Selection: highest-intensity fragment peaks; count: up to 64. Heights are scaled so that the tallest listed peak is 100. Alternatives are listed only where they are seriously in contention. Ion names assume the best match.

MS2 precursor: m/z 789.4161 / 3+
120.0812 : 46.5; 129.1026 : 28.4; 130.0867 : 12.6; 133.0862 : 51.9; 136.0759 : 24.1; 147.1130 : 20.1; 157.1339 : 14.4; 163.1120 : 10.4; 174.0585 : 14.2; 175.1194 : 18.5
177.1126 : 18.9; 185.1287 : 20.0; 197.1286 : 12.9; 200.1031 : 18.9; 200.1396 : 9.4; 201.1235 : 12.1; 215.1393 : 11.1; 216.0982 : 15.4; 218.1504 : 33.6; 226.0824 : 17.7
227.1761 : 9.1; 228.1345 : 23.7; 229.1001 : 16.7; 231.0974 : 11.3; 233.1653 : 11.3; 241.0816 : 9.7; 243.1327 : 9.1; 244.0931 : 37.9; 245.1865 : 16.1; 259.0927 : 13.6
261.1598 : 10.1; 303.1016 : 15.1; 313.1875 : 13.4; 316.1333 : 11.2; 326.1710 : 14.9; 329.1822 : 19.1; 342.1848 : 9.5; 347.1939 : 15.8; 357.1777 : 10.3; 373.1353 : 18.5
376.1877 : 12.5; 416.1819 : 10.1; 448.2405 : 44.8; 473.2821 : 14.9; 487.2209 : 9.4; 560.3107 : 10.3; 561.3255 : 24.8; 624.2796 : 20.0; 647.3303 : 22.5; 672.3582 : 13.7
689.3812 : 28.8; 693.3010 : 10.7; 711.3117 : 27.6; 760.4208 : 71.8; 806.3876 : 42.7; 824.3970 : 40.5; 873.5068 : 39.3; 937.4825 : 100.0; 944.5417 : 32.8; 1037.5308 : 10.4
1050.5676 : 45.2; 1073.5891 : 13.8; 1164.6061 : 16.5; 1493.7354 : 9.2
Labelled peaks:
y1 +K: 147.1130
y2 +A: 218.1504
y3 +E: 347.1939
y4 +T: 448.2405
y5 +I: 561.3255
y6 +Q: 689.3812
y7 +A: 760.4208
y8 +L: 873.5068
y9 +A: 944.5417
y10 +E: 1073.5891
b1 +(+42.01)-M: 174.0585
b2 +E: 303.1016
b3 +L: 416.1819
b4 +A: 487.2209
b5 +H: 624.2796
b6 +S: 711.3117
b7 +L: 824.3970
b8 +L: 937.4825
b9 +L: 1050.5676
b10 +N: 1164.6061
b11²⁺ +E: 647.3303
b13 +EA: 1493.7354
y1-H2O: 129.1026
y1-NH3: 130.0867
y2-H2O: 200.1396
y2-NH3: 201.1235
y3-H2O: 329.1822
y6-NH3: 672.3582
b6-H2O: 693.3010
b7-H2O: 806.3876
internal LA-CO: 157.1339
internal LA: 185.1287
internal IT-H2O: 197.1286
internal AQ: 200.1031
internal IT: 215.1393
internal NE-CO: 216.0982
internal NE-H2O: 226.0824
internal LL: 227.1761
internal LN: 228.1345
internal TE: 231.0974
internal EE-H2O: 241.0816
internal EL: 243.1327
internal NE: 244.0931
internal EE: 259.0927
internal LAQ: 313.1875
internal LNE: 357.1777
internal NEE: 373.1353
Leading candidate: (+42.01)-MELAHSLLLNEEALAQITEAK (99%)
Chemical formula: C103H172N26O35S
Calculated monoisotopic mass: 2365.2199 Da
Backbone bonds with an ion: 20 of 20
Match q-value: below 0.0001
Protein: HEAT repeat-containing protein 5B (HEATR5B, Q9P2D3)
Species: Homo sapiens
Observed mass: 2365.226 Da
Order not fixed by the main ion series: none

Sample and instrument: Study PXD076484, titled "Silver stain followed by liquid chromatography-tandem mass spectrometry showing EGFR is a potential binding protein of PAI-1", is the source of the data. Organism of origin: Homo sapiens. The sample: strain: Panc-1; material: pancreatic ductal adenocarcinoma cells; treatment: pull-down with bait Flag-PAI-1; extract: anti-Flag immunoprecipitate. Proteins were subjected to digestion with trypsin. Acquired on Q Exactive Plus with HCD.